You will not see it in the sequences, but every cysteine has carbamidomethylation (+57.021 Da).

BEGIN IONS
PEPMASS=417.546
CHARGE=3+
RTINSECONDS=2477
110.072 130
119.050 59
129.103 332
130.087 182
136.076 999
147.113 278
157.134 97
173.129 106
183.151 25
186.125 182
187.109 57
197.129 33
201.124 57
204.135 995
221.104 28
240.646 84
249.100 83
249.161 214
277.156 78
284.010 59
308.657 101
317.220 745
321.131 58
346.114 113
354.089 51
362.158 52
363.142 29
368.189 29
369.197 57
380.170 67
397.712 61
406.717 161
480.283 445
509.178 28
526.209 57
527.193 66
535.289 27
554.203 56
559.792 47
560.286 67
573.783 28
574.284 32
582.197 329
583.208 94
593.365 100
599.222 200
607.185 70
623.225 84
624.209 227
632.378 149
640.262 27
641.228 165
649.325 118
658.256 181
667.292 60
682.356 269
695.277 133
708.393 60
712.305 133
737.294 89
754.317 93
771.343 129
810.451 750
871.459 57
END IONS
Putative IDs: {"NQHYDLYIGK": 0.99}
Backbone bonds with an ion: 7 of 9 | Organism: Homo sapiens
Ions assigned:
mz,ion
136.076,imm. Y
204.135,y2
317.220,y3
480.283,y4
129.103,y1-H2O
147.113,y1
249.161,int. LY-CO
130.087,y1-NH3
186.125,y2-H2O
658.256,b5
641.228,b5-NH3
110.072,imm. H
771.343,b6
593.365,y5
754.317,b6-NH3
240.646,y4^2+
277.156,int. LY
380.170,b3
708.393,y6
526.209,b4-NH3
187.109,y2-NH3
871.459,y7
362.158,b3-H2O
559.792,y9-H2O^2+
363.142,b3-NH3

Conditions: Sampled organism(s): Homo sapiens. Note that fragmentation was by HCD.